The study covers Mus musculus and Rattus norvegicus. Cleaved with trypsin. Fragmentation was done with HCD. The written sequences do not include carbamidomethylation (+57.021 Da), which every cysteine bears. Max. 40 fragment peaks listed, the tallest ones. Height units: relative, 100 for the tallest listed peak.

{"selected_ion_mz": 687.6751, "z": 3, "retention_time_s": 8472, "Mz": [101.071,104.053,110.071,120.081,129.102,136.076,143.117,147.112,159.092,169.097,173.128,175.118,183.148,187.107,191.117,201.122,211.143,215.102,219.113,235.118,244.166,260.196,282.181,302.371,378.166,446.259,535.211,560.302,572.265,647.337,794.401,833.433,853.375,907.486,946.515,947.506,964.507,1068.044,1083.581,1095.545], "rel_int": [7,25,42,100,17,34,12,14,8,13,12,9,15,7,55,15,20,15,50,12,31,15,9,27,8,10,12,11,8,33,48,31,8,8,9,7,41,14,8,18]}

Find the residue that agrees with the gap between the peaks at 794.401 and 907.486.
Spacing 113.085 -> leucine or isoleucine (L/I), residue mass 113.084.

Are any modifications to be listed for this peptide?
No, nothing to report.

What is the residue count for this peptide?
The peptide has 19 residues.

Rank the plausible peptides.
VDYMGSSILMGIFSNADLK
Confidence: near certain

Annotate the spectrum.
imm M	104.05
imm F	120.08
y1-H2O	129.10
imm Y	136.08
y1	147.11
int. SI-CO	173.13
a2	187.11
int. SI	201.12
b2	215.10
y2	260.20
b3	378.17
y4	446.26
y5	560.30
y6	647.34
y7	794.40
b8	853.38
y8	907.49
y9	964.51
y10	1095.55

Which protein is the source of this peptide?
Bridge-like lipid transfer protein family member 1 (Bltp1, A2AAE1, Mus musculus), residues 4505 to 4523; the same sequence is also encoded elsewhere (other genes: 1).

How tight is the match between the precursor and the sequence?
The calculated m/z comes out at 687.6726, for an error of +3.7 ppm.